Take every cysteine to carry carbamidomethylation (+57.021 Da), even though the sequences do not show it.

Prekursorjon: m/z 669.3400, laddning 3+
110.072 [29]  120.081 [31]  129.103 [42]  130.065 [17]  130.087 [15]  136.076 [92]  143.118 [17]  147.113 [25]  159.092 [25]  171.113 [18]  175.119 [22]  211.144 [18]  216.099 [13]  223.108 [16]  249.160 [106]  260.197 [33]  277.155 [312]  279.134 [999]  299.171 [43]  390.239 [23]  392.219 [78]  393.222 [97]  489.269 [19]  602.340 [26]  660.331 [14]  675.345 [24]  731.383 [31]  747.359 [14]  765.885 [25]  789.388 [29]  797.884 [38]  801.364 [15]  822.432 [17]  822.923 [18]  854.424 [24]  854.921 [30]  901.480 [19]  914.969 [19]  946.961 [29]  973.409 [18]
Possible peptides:
- LGQLTDADKM[Dioxidation]GIEWLQR (possible, 40%)
- other (possible, 60%)
Precursor neutral mass: 2004.998 Da
Peak identities: [(175.119, "y1"), (602.340, "y4"), (731.383, "y5"), (901.480, "y7"), (747.359, "y12 2+"), (797.884, "y13 2+"), (854.424, "y14 2+"), (946.961, "y16 2+"), (171.113, "b2"), (299.171, "b3"), (143.118, "a2"), (159.092, "immonium W"), (854.921, "y14 2+ isotope")]

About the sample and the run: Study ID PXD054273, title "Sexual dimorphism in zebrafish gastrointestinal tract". The sample was obtained from Danio rerio. Sample details: material: gastrointestinal tract. Protease: trypsin. These are HCD spectra acquired on Q Exactive HF.